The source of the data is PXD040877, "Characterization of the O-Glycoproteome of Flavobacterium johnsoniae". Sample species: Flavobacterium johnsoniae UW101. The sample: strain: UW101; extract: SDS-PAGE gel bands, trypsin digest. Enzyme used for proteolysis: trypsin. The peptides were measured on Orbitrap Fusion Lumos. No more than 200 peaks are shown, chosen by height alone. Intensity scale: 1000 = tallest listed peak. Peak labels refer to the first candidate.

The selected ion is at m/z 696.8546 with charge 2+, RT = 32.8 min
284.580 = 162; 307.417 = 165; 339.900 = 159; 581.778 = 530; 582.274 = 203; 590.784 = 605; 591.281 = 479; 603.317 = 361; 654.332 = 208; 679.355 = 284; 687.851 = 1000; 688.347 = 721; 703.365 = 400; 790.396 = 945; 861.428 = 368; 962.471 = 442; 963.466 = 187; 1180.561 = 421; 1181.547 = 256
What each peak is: 581.778 -> y12-18(2+), 582.274 -> y12-18(2+) M+1, 590.784 -> y12(2+), 591.281 -> y12(2+) M+1, 603.317 -> b6, 687.851 -> p-18(2+), 688.347 -> p-18(2+) M+1, 703.365 -> y7, 790.396 -> y8, 861.428 -> y9, 962.471 -> y10, 963.466 -> y10 M+1, 1180.561 -> y12
Peptide call: VIAM[Oxidation]TASGADEIAK - 90%
Modifications: oxidation on M4 | Elemental formula: C58H101N15O22S | Error: -1.4 ppm | Share of listed intensity explained: 84% | Cleavages seen: 5 of 13 | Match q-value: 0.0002 | Organism: Flavobacterium johnsoniae | Observed mass: 1391.695 Da | Residues the ladder does not order: V1-I2, A3-M4, G8-K14